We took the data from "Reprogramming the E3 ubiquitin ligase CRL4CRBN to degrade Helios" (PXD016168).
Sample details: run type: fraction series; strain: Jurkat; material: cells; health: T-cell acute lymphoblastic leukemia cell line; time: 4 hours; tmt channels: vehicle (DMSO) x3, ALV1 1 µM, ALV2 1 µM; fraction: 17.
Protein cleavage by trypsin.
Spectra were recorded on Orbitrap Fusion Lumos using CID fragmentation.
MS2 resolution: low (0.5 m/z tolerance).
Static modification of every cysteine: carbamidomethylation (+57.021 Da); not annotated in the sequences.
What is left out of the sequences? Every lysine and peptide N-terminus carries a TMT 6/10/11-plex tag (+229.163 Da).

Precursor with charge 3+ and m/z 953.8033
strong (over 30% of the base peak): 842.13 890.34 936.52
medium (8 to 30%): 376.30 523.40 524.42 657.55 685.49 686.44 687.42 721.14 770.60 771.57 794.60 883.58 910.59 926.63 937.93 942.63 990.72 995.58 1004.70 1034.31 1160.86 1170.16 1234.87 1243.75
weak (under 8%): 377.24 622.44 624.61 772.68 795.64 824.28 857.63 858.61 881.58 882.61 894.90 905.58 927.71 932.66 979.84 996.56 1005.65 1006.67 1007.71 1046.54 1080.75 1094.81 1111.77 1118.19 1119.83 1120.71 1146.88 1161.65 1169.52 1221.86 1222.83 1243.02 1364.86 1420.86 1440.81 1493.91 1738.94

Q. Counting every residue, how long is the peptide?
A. It contains 21 residues.

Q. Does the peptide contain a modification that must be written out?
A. None to report.

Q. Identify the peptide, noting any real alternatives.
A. VTNIISFDDEEDEQNSGDVFK - 99%

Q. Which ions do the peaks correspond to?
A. 376.30 y1; 377.24 y1 iso1; 523.40 y2; 524.42 y2 iso1; 622.44 y3; 657.55 b4; 770.60 b5; 794.60 y5; 857.63 b6; 881.58 y6; 995.58 y7; 996.56 y7 iso1; 1004.70 b7; 1005.65 b7 iso1; 1234.87 b9

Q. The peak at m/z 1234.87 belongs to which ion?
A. mz=1234.87; ion=b9; description=the first 9 residues (VTNIISFDD), charge 1+

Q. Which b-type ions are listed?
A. b4, b5, b6, b7 and b9.